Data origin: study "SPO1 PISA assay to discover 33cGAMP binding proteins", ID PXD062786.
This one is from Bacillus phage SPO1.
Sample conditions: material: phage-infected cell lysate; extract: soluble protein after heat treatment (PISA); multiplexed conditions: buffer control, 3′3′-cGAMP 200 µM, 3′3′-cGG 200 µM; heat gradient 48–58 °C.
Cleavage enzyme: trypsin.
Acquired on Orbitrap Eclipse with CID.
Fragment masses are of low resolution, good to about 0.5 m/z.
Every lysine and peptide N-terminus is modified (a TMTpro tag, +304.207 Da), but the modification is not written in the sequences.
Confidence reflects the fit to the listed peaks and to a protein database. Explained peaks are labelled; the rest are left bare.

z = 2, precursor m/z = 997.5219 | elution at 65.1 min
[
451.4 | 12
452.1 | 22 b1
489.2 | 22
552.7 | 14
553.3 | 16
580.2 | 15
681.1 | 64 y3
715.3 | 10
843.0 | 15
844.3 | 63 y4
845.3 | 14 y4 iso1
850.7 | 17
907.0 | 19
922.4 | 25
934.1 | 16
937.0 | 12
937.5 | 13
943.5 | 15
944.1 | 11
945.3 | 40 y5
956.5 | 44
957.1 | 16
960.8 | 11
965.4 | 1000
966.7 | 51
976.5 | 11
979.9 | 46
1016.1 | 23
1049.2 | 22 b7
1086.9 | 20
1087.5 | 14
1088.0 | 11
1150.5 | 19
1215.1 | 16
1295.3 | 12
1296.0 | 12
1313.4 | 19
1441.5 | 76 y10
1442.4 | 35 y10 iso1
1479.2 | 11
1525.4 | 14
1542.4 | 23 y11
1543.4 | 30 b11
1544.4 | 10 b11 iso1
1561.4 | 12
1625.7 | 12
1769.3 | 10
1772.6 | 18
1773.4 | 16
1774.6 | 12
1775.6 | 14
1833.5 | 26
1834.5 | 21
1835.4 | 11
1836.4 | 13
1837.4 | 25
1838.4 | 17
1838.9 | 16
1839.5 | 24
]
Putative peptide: M(+15.99)TPEQAATYTEK
Certainty: 0.99
Also possible: -
PTMs: oxidation on M1 | Chemical formula: C74[13C]14H142N16[15N]4O29S | Calculated monoisotopic mass: 1993.0323 Da | Precursor mass error: -1.5 ppm | Share of listed intensity explained: 18% | Observed mass: 1993.029 Da